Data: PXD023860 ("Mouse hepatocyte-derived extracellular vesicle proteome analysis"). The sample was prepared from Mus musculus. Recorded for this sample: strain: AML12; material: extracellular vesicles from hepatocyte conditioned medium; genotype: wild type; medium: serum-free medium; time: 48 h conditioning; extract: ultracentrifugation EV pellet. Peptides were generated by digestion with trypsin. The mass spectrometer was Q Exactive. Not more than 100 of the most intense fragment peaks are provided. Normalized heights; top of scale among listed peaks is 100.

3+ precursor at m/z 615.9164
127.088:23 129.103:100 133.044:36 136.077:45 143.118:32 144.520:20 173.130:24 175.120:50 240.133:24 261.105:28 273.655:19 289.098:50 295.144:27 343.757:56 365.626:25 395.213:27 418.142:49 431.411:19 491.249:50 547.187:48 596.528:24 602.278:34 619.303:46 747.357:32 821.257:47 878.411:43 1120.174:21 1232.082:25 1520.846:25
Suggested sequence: (cam)-C(cam)AEENC(cam)FMQQSQEK - 75%
Precursor neutral mass: 1844.727 Da
What each peak is:
- 129.10: y1-H2O
- 133.04: imm(C(cam))
- 261.11: a2
- 289.10: b2
- 418.14: b3
- 491.25: y4
- 547.19: b4
- 602.28: y5-NH3
- 619.30: y5
- 821.26: b6
- 878.41: y7